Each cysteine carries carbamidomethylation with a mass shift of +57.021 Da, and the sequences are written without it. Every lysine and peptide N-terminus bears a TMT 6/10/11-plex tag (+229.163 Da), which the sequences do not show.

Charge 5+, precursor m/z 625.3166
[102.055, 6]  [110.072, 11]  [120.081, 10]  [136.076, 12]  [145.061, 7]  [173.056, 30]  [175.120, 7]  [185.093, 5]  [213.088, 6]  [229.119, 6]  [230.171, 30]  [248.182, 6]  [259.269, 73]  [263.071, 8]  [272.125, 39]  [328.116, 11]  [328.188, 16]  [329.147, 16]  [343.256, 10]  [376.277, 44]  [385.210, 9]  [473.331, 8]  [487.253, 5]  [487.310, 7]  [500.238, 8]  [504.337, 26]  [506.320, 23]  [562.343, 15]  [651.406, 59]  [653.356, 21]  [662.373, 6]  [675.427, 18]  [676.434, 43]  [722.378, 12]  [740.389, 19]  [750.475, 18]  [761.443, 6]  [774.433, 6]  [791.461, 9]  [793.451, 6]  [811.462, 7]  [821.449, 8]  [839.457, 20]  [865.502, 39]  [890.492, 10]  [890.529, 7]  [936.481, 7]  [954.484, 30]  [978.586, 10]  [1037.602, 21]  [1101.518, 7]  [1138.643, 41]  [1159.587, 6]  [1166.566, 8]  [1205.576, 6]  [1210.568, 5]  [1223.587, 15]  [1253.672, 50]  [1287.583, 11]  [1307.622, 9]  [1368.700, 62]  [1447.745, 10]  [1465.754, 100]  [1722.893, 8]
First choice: LYM[Oxidation]SVDM[Oxidation]EGISGLPDDTFVDSGKR
How sure: 99%
Calculated monoisotopic mass: 3121.5353 Da
Precursor mass error: +3.6 ppm
Taxon: Bacillus subtilis
Observed mass: 3121.547 Da
Fragment annotation: 1465.75 y11 | 1368.70 y10 | 1253.67 y9 | 676.43 y4 | 1138.64 y8 | 954.48 b6 | 230.17 tag ion | 506.32 b2 | 1037.60 y7 | 653.36 b3 | 839.46 b5 | 740.39 b4 | 1223.59 b9-CH4SO | 722.38 b4-H2O | 136.08 Y immonium | 1287.58 b9 | 328.12 PDD internal | 1447.75 y11-H2O | 343.26 b1 | 120.08 F immonium | 791.46 y5 | 263.07 DM[Oxidation] internal | 1166.57 b8-CH4SO | 1722.89 y14 | 821.45 b5-H2O | 1101.52 b7 | 936.48 b6-H2O | 175.12 y1 | 811.46 a5 | 890.53 y6 | 145.06 SG internal | 213.09 PD internal | 102.06 E immonium | 774.43 y5-NH3 | 185.09 PD-CO internal

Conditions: This one is from Bacillus subtilis PY79. The sample: strain: PY79; material: mature spores; extract: high pH reversed-phase peptide fraction; fraction: 3. Enzymatic digestion was performed using trypsin. The data come from Orbitrap Fusion.